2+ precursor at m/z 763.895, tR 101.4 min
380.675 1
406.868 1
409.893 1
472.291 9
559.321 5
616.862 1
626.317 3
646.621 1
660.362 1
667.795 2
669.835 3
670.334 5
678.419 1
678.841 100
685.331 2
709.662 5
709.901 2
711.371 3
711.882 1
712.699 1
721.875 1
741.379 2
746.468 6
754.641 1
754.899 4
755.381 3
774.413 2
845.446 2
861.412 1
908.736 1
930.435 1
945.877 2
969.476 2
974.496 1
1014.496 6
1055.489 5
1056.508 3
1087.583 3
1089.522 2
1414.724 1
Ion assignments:
y4	472.291
y5	559.321
y6	660.362
y7	774.413
y8	845.446
y9	974.496
y10	1089.522
y13++	678.841
b11	1055.489
b14++	711.371
y13-H2O++	669.835
y13-NH3++	670.334
precursor-H2O++	754.899
precursor-NH3++	755.381
Candidates, best first: {"GIPGLDEANTSPRLS": "99%"}
Chemical formula: C64H107N19O24
Theoretical neutral mass: 1525.7736 Da
Protein match: Dedicator of cytokinesis protein 2 (DOCK2, Q92608)
Position in protein: 1770-1784
Taxon: Homo sapiens
Observed mass: 1525.775 Da
Order not fixed by the main ion series: G1-I2, P3-L5, P12-L14

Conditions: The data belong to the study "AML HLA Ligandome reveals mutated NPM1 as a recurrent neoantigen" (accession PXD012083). Derived from Homo sapiens. Conditions of this sample: material: peripheral blood mononuclear cells; clinical group: acute myeloid leukemia; extract: HLA-bound peptides (immunoprecipitation). Take into account that no protease digestion was applied to these peptides. Fragmented using CID.